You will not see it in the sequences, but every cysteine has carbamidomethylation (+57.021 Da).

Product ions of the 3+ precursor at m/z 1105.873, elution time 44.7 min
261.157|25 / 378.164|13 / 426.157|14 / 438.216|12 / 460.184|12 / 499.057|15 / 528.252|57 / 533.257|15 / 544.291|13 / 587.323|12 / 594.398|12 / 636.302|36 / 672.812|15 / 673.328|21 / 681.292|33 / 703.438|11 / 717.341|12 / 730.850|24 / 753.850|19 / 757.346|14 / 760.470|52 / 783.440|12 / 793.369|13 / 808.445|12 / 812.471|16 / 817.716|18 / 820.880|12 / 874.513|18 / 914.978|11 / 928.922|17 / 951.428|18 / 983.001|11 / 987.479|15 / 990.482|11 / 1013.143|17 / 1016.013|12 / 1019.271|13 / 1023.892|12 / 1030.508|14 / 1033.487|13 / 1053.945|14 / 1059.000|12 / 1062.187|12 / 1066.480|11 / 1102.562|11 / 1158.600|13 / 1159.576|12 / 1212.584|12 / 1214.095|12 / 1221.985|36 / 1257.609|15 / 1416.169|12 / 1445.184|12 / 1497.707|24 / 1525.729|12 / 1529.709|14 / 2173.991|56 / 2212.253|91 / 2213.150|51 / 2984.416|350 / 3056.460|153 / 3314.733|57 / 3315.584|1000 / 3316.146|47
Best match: FLAPGTAYAHIAMEQAIADSGLSETELSHER, probability 45%; alternatively FLAPGTAYAHIAMEQAIADSGLSETEISHER, probability 45%
The I/L forms fit the peaks equally well.
Peak annotations for the first candidate:
261.157|25 = b2 / 378.164|13 = ? / 426.157|14 = ? / 438.216|12 = ? / 460.184|12 = internal AMEQ / 499.057|15 = ? / 528.252|57 = y4 / 533.257|15 = ? / 544.291|13 = ? / 587.323|12 = b6 / 594.398|12 = ? / 636.302|36 = ? / 672.812|15 = y12++ / 673.328|21 = ? / 681.292|33 = ? / 703.438|11 = ? / 717.341|12 = ? / 730.850|24 = ? / 753.850|19 = ? / 757.346|14 = y14-NH3++ / 760.470|52 = ? / 783.440|12 = ? / 793.369|13 = ? / 808.445|12 = ? / 812.471|16 = ? / 817.716|18 = ? / 820.880|12 = ? / 874.513|18 = ? / 914.978|11 = ? / 928.922|17 = ? / 951.428|18 = ? / 983.001|11 = ? / 987.479|15 = ? / 990.482|11 = ? / 1013.143|17 = ? / 1016.013|12 = ? / 1019.271|13 = ? / 1023.892|12 = ? / 1030.508|14 = ? / 1033.487|13 = ? / 1053.945|14 = ? / 1059.000|12 = ? / 1062.187|12 = ? / 1066.480|11 = ? / 1102.562|11 = ? / 1158.600|13 = ? / 1159.576|12 = ? / 1212.584|12 = y22++ / 1214.095|12 = b24-H2O++ / 1221.985|36 = ? / 1257.609|15 = y11 / 1416.169|12 = ? / 1445.184|12 = ? / 1497.707|24 = b29-H2O++ / 1525.729|12 = ? / 1529.709|14 = ? / 2173.991|56 = y20 / 2212.253|91 = ? / 2213.150|51 = ? / 2984.416|350 = y28 / 3056.460|153 = ? / 3314.733|57 = ? / 3315.584|1000 = precursor / 3316.146|47 = ?

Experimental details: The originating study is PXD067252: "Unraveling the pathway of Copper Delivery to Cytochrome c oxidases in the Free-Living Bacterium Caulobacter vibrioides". Biological source: Caulobacter vibrioides NA1000. The peptides result from digestion with trypsin. The mass spectrometer was timsTOF Pro.